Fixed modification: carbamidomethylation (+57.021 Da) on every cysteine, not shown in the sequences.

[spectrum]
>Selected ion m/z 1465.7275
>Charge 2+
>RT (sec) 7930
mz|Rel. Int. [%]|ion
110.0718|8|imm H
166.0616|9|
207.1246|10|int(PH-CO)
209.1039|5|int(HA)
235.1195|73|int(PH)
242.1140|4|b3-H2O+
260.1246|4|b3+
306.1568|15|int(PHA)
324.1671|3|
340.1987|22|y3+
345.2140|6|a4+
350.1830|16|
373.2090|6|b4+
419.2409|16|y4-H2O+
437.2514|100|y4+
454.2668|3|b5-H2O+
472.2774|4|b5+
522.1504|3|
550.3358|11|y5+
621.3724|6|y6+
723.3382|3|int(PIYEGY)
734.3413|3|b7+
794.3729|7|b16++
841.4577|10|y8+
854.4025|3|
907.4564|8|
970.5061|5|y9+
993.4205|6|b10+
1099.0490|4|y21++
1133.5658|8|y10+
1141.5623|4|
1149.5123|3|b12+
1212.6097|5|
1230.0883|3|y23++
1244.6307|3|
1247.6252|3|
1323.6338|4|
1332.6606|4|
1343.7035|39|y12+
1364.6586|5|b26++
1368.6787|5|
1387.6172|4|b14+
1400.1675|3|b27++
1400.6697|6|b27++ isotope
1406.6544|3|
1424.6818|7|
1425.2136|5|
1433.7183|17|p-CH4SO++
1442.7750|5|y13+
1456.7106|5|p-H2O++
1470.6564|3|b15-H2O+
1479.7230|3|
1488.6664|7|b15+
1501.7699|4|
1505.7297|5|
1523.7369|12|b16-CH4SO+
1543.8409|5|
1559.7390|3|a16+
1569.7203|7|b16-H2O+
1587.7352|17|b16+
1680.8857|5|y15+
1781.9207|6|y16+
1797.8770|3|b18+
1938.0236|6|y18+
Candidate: TTGIVM[Oxidation]DSGDGVTHTVPIYEGYALPHAI (prob. 0.99)
Modifications: oxidation on M6; Theoretical neutral mass: 2929.4168 Da; Precursor mass error: +8.1 ppm; Explained intensity: 83%; Backbone bonds with an ion: 19 of 27; Neutral mass: 2929.440 Da

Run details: Species sampled: Homo sapiens. Recorded for this sample: material: stimulated saliva; extract: LysC and trypsin digest; method: nano-LC C18 reversed phase, Q Exactive HF, top12 DDA HCD. Fragment ions were generated by HCD.